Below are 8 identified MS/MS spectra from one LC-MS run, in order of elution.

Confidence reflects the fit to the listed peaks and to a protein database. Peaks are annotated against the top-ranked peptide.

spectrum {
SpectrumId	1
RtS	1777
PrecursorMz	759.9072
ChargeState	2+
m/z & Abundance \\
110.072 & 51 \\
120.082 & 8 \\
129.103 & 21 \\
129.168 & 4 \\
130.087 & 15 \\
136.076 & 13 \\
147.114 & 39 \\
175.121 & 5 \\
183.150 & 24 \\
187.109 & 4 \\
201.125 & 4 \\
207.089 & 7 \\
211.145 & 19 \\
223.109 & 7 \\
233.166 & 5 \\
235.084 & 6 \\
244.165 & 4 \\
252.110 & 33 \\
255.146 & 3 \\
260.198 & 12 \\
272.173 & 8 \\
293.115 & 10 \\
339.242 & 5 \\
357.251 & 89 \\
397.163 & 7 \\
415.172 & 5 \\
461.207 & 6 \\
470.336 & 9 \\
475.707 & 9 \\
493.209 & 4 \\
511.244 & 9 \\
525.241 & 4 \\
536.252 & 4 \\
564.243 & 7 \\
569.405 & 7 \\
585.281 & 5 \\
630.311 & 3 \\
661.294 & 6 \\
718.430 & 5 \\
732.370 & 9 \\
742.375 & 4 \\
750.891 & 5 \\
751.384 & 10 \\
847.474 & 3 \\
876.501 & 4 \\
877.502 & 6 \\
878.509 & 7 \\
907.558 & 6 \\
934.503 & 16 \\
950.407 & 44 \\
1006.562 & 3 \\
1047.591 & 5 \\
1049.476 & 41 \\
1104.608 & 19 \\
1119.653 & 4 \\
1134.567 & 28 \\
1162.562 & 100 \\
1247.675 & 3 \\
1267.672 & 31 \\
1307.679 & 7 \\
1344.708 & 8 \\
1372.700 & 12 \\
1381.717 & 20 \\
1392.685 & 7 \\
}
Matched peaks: [(147.114, "y1 +K"), (260.198, "y2 +L"), (357.251, "y3 +P"), (470.336, "y4 +L"), (569.405, "y5 +V"), (950.407, "b7"), (475.707, "b7++"), (1049.476, "b8 +V"), (525.241, "b8++"), (1162.562, "b9 +L"), (630.311, "b10++ +P"), (1372.700, "b11 +L"), (129.103, "y1-H2O"), (130.087, "y1-NH3"), (339.242, "y3-H2O"), (233.166, "a2"), (1134.567, "a9"), (1344.708, "a11"), (183.150, "int. LP-CO"), (211.145, "int. LP"), (120.082, "Imm-F")]
Best candidate: FLEREC[+57.0215]DVLPLK
ID confidence: 90%

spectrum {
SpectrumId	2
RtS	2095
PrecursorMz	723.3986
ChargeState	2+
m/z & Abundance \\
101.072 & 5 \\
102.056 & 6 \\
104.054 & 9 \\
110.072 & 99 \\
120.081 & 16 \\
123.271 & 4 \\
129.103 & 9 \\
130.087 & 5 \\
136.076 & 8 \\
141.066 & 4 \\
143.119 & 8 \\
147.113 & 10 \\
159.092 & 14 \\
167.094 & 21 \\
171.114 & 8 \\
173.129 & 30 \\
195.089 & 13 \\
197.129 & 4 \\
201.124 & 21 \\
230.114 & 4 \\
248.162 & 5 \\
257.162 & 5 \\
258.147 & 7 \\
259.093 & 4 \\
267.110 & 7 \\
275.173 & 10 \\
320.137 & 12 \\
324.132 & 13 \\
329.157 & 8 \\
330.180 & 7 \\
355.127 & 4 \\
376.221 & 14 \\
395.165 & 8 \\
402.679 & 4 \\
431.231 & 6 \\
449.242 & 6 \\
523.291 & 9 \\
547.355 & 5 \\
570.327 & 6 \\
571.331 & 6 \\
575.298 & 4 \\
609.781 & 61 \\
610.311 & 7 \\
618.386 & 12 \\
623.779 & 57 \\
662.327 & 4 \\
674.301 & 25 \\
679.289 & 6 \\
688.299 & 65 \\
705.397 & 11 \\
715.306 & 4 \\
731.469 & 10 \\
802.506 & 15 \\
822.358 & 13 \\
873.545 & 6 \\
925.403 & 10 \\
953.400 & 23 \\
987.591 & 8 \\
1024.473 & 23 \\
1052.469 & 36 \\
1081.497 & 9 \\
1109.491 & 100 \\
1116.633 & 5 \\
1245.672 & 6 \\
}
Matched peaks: [(147.113, "y1 +K"), (248.162, "y2 +T"), (618.386, "y6"), (731.469, "y7 +I"), (802.506, "y8 +A"), (873.545, "y9 +A"), (987.591, "y10 +N"), (1116.633, "y11 +E"), (1245.672, "y12 +E"), (201.124, "b2 +SL"), (129.103, "y1-H2O"), (130.087, "y1-NH3"), (173.129, "a2"), (102.056, "Imm-E")]
Best candidate: SLEENAAIASLVTK
ID confidence: 90%

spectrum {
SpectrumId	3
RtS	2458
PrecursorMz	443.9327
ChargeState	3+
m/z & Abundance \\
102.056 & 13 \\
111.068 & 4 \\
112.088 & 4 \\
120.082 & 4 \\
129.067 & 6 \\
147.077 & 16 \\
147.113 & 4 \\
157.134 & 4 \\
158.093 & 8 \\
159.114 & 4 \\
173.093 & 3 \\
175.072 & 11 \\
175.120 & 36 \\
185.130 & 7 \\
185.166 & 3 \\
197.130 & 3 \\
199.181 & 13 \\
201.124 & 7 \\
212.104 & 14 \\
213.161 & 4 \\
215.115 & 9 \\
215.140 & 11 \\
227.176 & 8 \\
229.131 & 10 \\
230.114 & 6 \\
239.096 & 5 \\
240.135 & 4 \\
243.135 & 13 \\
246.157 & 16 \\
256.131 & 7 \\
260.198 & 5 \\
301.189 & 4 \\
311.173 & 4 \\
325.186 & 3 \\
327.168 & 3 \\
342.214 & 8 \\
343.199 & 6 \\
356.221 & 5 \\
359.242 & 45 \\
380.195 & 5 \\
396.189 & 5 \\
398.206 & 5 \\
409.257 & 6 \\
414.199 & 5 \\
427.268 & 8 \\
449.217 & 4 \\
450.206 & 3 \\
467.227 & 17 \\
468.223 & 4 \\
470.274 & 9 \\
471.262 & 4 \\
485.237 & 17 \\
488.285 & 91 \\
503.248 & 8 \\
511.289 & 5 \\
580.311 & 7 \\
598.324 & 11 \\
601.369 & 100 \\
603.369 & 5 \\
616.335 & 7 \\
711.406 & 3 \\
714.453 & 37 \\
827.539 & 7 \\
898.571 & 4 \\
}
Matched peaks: [(175.120, "y1 +R"), (246.157, "y2 +A"), (359.242, "y3 +L"), (488.285, "y4 +E"), (601.369, "y5 +L"), (301.189, "y5++"), (714.453, "y6 +L"), (827.539, "y7 +L"), (898.571, "y8 +A"), (175.072, "b2 +SS"), (503.248, "b6"), (616.335, "b7 +L"), (158.093, "y1-NH3"), (229.131, "y2-NH3"), (342.214, "y3-NH3"), (470.274, "y4-H2O"), (471.262, "y4-NH3"), (256.131, "b3-H2O"), (414.199, "b5-H2O"), (485.237, "b6-H2O"), (598.324, "b7-H2O"), (711.406, "b8-H2O"), (147.077, "a2"), (157.134, "int. AL-CO"), (173.093, "int. TA"), (185.130, "int. AL"), (199.181, "int. LL-CO"), (212.104, "int. GTA-H2O"), (215.140, "int. LE-CO"), (227.176, "int. LL"), (230.114, "int. GTA"), (243.135, "int. LE"), (343.199, "int. GTAL"), (356.221, "int. LLE"), (102.056, "Imm-E"), (112.088, "Imm-R-NH3")]
Best candidate: SSVGTALLLELAR
ID confidence: 99%

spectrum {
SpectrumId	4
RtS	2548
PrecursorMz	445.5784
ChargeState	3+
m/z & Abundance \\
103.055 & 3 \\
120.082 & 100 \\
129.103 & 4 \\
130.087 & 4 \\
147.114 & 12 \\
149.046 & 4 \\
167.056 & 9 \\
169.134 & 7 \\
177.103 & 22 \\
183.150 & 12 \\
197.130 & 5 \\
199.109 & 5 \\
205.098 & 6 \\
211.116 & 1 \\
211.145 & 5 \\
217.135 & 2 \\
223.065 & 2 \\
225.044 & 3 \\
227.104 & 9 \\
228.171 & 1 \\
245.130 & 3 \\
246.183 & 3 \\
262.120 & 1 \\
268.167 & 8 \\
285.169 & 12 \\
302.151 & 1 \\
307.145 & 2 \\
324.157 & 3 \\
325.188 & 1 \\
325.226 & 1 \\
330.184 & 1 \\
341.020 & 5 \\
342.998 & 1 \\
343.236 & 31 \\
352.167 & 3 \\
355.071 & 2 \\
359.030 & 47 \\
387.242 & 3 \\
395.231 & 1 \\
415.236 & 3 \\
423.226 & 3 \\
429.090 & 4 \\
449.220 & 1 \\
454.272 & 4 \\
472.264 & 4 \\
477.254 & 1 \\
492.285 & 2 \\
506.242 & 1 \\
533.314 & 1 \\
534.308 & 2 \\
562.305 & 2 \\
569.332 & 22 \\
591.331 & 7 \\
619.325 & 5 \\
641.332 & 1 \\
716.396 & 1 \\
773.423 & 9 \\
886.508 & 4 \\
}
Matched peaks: [(147.114, "y1 +K"), (246.183, "y2 +V"), (343.236, "y3 +P"), (569.332, "y5 +PE"), (285.169, "y5++"), (716.396, "y6 +F"), (773.423, "y7 +G"), (886.508, "y8 +L"), (492.285, "y9++ +P"), (205.098, "b2 +GF"), (352.167, "b3 +F"), (449.220, "b4 +P"), (562.305, "b5 +L"), (619.325, "b6 +G"), (129.103, "y1-H2O"), (130.087, "y1-NH3"), (228.171, "y2-H2O"), (325.226, "y3-H2O"), (454.272, "y4-H2O"), (177.103, "a2"), (534.308, "a5"), (591.331, "a6"), (169.134, "int. PV-CO"), (183.150, "int. PL-CO"), (197.130, "int. PV"), (199.109, "int. PE-CO"), (211.145, "int. PL"), (217.135, "int. FP-CO"), (227.104, "int. PE"), (245.130, "int. FP"), (268.167, "int. PLG"), (302.151, "int. GFP"), (324.157, "int. PEP"), (415.236, "int. FPLG"), (423.226, "int. PEPV"), (641.332, "int. PLGFPE"), (120.082, "Imm-F")]
Best candidate: GFFPLGFPEPVK
ID confidence: 99%

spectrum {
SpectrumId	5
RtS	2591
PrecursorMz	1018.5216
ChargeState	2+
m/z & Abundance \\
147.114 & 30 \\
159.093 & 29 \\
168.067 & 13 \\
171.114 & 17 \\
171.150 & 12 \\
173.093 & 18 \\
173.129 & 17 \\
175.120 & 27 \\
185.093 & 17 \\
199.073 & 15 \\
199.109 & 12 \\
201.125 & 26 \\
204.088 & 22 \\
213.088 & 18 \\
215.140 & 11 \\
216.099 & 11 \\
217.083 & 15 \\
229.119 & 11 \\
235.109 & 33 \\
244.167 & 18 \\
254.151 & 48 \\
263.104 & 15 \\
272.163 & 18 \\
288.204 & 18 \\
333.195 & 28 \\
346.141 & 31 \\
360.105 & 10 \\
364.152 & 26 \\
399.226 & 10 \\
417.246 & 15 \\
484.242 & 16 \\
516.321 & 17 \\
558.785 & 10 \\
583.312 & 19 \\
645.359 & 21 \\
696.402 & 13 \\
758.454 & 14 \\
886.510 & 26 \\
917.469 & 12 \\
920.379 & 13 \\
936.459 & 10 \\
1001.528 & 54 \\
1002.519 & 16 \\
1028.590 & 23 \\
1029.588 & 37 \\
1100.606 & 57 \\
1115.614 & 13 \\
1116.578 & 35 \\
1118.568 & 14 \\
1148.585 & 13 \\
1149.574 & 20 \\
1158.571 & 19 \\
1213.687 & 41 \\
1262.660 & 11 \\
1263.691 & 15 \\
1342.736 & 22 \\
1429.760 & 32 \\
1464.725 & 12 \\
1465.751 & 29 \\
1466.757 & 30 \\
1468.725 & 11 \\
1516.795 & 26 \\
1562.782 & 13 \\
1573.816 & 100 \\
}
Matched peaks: [(175.120, "y1 +R"), (288.204, "y2 +I"), (417.246, "y3 +E"), (516.321, "y4 +V"), (645.359, "y5 +E"), (758.454, "y6 +L"), (886.510, "y7 +Q"), (1001.528, "y8 +D"), (1100.606, "y9 +V"), (1213.687, "y10 +I"), (1342.736, "y11 +E"), (1429.760, "y12 +S"), (1516.795, "y13 +S"), (1573.816, "y14 +G"), (217.083, "b2 +ES"), (364.152, "b3 +F"), (199.073, "b2-H2O"), (346.141, "b3-H2O")]
Best candidate: ESFVGSSEIVDQLEVEIR
ID confidence: 99%

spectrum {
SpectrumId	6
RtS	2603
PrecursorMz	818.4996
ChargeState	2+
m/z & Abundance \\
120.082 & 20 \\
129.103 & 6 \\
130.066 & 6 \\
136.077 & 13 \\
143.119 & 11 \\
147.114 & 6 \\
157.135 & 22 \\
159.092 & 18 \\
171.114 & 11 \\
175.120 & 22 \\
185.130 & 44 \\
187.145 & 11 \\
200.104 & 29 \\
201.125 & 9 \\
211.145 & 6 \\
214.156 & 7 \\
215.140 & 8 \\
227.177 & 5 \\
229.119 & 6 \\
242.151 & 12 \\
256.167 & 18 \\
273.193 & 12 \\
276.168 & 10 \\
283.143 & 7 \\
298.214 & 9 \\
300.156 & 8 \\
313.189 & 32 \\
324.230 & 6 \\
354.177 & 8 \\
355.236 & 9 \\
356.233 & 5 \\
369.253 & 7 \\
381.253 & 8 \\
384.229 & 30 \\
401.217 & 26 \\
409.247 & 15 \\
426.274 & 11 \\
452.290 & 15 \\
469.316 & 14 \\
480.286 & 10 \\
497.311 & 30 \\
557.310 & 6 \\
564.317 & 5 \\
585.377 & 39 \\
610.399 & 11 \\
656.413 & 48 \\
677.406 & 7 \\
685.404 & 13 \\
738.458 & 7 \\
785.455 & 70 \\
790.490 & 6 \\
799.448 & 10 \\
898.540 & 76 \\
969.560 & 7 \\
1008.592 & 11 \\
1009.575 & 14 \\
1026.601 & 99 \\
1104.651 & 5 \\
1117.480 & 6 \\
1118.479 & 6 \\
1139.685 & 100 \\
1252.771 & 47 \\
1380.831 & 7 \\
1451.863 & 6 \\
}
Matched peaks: [(175.120, "y1 +R"), (276.168, "y2 +T"), (585.377, "y5 +PLV"), (656.413, "y6 +A"), (785.455, "y7 +E"), (898.540, "y8 +L"), (1026.601, "y9 +Q"), (1139.685, "y10 +L"), (1252.771, "y11 +L"), (1380.831, "y12 +Q"), (1451.863, "y13 +A"), (185.130, "b2 +AL"), (256.167, "b3 +A"), (384.229, "b4 +Q"), (497.311, "b5 +L"), (610.399, "b6 +L"), (738.458, "b7 +Q"), (1008.592, "y9-H2O"), (1009.575, "y9-NH3"), (480.286, "b5-NH3"), (157.135, "a2"), (356.233, "a4"), (469.316, "a5"), (200.104, "int. AQ"), (201.125, "int. VT"), (211.145, "int. PL"), (214.156, "int. QL-CO"), (227.177, "int. LL"), (242.151, "int. QL"), (313.189, "int. LAQ"), (355.236, "int. QLL"), (381.253, "int. APLV"), (426.274, "int. LAQL")]
Best candidate: ALAQLLQLEAPLVTR
ID confidence: 99%

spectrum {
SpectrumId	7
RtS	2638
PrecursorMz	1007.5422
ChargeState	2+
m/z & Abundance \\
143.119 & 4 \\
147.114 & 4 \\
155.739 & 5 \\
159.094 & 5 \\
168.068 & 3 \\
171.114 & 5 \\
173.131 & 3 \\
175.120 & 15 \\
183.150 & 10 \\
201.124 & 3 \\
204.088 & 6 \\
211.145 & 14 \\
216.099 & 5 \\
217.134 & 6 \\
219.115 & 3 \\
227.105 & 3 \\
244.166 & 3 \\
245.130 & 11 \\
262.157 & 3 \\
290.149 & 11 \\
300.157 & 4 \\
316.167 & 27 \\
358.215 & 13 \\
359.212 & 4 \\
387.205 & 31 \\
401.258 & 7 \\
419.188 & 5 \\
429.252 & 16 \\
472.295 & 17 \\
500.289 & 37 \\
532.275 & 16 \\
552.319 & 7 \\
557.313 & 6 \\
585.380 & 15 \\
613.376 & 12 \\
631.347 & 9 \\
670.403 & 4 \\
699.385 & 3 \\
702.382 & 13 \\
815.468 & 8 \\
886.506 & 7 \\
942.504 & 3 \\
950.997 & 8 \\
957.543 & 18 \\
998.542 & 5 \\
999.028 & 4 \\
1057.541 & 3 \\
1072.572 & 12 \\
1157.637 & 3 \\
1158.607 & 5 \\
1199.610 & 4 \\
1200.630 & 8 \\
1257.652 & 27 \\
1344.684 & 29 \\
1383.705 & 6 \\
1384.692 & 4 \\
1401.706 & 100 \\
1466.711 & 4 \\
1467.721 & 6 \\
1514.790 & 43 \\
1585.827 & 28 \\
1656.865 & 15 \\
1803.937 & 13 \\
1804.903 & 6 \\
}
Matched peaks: [(175.120, "y1 +R"), (290.149, "y2 +D"), (419.188, "y3 +E"), (532.275, "y4 +L"), (631.347, "y5 +V"), (702.382, "y6 +A"), (815.468, "y7 +L"), (886.506, "y8 +A"), (957.543, "y9 +A"), (1072.572, "y10 +D"), (1200.630, "y11 +Q"), (1257.652, "y12 +G"), (1344.684, "y13 +S"), (1401.706, "y14 +G"), (1514.790, "y15 +L"), (1585.827, "y16 +A"), (1656.865, "y17 +A"), (1803.937, "y18 +F"), (950.997, "y19++ +P"), (211.145, "b2 +LP"), (358.215, "b3 +F"), (429.252, "b4 +A"), (500.289, "b5 +A"), (613.376, "b6 +L"), (670.403, "b7 +G"), (942.504, "b10 +SGQ"), (1057.541, "b11 +D"), (1199.610, "b13 +AA"), (1383.705, "y14-H2O"), (1384.692, "y14-NH3"), (183.150, "a2"), (401.258, "a4"), (472.295, "a5"), (585.380, "a6"), (998.542, "precursor-H2O++"), (999.028, "precursor-NH3++"), (143.119, "int. LG-CO"), (171.114, "int. LG"), (217.134, "int. PF-CO"), (219.115, "int. FA"), (245.130, "int. PF"), (316.167, "int. PFA"), (387.205, "int. PFAA"), (557.313, "int. PFAALG")]
Best candidate: LPFAALGSGQDAALAVLEDR
ID confidence: 99%

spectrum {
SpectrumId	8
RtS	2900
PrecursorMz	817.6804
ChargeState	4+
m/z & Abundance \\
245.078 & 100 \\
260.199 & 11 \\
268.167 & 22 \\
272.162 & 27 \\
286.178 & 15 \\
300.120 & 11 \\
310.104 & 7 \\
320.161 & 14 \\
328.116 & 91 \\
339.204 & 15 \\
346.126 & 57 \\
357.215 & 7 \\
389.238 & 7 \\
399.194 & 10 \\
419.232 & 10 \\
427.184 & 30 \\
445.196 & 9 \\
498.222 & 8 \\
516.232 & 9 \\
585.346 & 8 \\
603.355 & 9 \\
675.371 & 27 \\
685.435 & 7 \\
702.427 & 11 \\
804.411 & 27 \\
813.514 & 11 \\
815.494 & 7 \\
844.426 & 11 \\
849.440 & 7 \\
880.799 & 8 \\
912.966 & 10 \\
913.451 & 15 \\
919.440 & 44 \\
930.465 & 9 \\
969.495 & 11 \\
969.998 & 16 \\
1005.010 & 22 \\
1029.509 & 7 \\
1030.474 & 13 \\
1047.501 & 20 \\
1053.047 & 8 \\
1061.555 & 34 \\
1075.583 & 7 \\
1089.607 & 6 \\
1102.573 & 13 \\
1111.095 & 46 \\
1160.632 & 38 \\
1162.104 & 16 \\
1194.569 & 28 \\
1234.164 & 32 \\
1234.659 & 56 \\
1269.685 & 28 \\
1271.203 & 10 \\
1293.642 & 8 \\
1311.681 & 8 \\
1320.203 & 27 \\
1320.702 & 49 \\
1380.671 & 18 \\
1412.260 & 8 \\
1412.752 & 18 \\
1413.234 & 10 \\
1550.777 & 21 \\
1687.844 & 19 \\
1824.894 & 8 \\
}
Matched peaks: [(260.199, "y2 +LK"), (389.238, "y3 +E"), (675.371, "y6 +GTQ"), (804.411, "y7 +E"), (919.440, "y8 +D"), (1047.501, "y9 +Q"), (1194.569, "y10 +F"), (1293.642, "y11 +V"), (1380.671, "y12 +S"), (1550.777, "y14 +GL"), (1687.844, "y15 +H"), (844.426, "y15++"), (1824.894, "y16 +H"), (969.495, "y17++ +L"), (1005.010, "y18++ +A"), (1061.555, "y19++ +I"), (1160.632, "y21++ +VV"), (1234.164, "y22++ +F"), (1269.685, "y23++ +A"), (1320.203, "y24++ +T"), (1412.260, "y26++ +AL"), (245.078, "b2 +DE"), (346.126, "b3 +T"), (445.196, "b4 +V"), (516.232, "b5 +A"), (1030.474, "y9-NH3"), (1053.047, "y19-NH3++"), (1102.573, "y20-NH3++"), (1311.681, "y24-NH3++"), (328.116, "b3-H2O"), (427.184, "b4-H2O"), (498.222, "b5-H2O"), (930.465, "b9-H2O"), (268.167, "int. ALT-H2O"), (272.162, "int. TVA"), (286.178, "int. ALT"), (320.161, "int. TAF"), (357.215, "int. ALTA"), (419.232, "int. TAFV"), (969.998, "y17++ iso1"), (1234.659, "y22++ iso1"), (1320.702, "y24++ iso1"), (1412.752, "y26++ iso1")]
Best candidate: DETVALTAFVVIALHHGLSVFQDEGTQELK
ID confidence: 99%

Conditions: Derived from Equus caballus. Conditions of this sample: material: airway mucus from bronchoalveolar lavage fluid; extract: Alcian Blue precipitated mucus pellet, FASP tryptic digest. The proteins underwent trypsin digestion. Instrument and fragmentation method: Q Exactive HF, HCD.